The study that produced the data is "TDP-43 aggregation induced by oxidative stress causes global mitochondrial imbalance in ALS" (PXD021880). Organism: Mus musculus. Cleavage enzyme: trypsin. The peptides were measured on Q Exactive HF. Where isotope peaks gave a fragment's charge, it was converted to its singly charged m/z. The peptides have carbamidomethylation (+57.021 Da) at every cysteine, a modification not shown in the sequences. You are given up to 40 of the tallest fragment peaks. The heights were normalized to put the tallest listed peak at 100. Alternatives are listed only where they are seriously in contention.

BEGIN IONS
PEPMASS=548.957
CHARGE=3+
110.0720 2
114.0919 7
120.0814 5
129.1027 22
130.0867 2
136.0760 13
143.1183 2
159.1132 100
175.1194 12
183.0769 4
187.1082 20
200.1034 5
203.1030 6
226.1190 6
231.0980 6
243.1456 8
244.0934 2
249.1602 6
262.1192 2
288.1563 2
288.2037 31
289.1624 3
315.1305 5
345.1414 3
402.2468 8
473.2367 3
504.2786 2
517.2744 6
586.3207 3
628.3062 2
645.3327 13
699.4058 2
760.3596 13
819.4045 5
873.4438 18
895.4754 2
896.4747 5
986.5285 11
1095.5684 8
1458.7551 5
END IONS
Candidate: SVTENKLLDQDLNR (0.99)
Theoretical neutral mass: 1643.8479 Da
Explained intensity: 63%
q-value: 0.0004
Protein match: Processing of 1, ribonuclease P/MRP family, (S. cerevisiae) (Pop1, Q8K205)
Residues: 591-604
Measured neutral mass: 1643.849 Da
Fragment ions:
175.1194: y1
289.1624: y2
402.2468: y3
517.2744: y4
645.3327: y5
760.3596: y6
873.4438: y7
986.5285: y8
1458.7551: y12
187.1082: b2
288.1563: b3
628.3062: y5-NH3
159.1132: a2
203.1030: internal TE-CO
231.0980: internal TE
243.1456: internal NK
244.0934: internal EN
345.1414: internal TEN
473.2367: internal TENK